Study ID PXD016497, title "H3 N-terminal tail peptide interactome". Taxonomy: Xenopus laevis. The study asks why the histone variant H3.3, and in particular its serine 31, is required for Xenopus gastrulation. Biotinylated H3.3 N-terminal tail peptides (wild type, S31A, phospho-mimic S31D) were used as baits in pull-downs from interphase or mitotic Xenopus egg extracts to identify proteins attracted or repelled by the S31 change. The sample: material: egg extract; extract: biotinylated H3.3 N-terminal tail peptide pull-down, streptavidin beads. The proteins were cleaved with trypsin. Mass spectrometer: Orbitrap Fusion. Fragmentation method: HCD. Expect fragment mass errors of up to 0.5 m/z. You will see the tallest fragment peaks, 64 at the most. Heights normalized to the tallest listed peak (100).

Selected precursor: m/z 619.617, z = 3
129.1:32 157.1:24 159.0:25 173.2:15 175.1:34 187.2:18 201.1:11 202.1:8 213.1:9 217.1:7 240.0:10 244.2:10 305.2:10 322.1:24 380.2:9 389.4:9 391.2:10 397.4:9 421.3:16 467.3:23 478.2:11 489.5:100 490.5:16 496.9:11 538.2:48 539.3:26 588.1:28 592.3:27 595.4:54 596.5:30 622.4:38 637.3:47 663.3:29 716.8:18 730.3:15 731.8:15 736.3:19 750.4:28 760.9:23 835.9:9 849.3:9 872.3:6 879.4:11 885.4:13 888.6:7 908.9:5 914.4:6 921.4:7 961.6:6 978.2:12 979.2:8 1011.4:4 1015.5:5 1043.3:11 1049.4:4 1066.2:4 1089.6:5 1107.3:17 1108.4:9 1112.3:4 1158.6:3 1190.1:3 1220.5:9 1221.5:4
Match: SVDRM(ox)EDEELVSEFR
Est. probability: 99%
Modifications: oxidation on M5; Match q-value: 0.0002; Source protein: acetyl-CoA carboxylase (LOC108715603, A0A1L8HZX3); Location: 1397-1411; Neutral mass: 1855.829 Da; Order not fixed by the main ion series: D3-D7, S12-E13
Fragment annotation: 157.1: y1-H2O; 159.0: a2; 175.1: y1; 187.2: b2; 305.2: y2-NH3; 322.1: y2; 489.5: b8++; 538.2: y4; 588.1: b5-NH3; 637.3: y5; 750.4: y6; 835.9: y13++; 849.3: b7; 879.4: y7; 885.4: y14++; 978.2: b8; 979.2: b8 iso1; 1107.3: b9; 1108.4: b9 iso1; 1220.5: b10; 1221.5: b10 iso1